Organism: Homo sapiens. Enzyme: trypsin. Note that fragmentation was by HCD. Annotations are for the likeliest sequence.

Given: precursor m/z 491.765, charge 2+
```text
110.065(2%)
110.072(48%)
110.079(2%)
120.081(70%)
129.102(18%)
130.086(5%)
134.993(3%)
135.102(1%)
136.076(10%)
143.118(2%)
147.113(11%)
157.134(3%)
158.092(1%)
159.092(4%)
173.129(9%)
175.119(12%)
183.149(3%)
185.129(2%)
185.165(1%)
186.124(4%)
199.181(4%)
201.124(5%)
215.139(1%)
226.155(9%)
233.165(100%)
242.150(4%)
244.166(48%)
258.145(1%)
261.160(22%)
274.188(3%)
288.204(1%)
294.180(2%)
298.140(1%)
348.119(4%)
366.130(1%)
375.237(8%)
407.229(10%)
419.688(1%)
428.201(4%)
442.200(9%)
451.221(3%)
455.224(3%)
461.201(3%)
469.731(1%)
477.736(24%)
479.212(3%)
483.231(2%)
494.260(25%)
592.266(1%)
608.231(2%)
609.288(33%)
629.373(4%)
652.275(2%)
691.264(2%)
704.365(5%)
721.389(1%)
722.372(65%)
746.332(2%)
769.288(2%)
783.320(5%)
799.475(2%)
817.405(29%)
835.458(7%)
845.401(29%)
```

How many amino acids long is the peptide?
8 residues in total.

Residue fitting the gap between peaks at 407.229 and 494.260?
With a residue mass of 87.032, serine (S) matches the gap of 87.031.

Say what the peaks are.
233.165: a2; 120.081: imm. F; 722.372: y6; 244.166: y2; 609.288: y5; 494.260: y4; 261.160: b2; 129.102: y1-H2O; 147.113: y1; 407.229: y3; 136.076: imm. Y; 226.155: y2-H2O; 835.458: y7; 130.086: y1-NH3; 704.365: y6-H2O; 348.119: N(deam)SY-H2O internal; 479.212: IN(deam)SY internal; 592.266: y5-NH3; 366.130: N(deam)SY internal

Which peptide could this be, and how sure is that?
- FIIN(deam)SYPK: 99%

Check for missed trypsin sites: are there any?
The peptide contains none.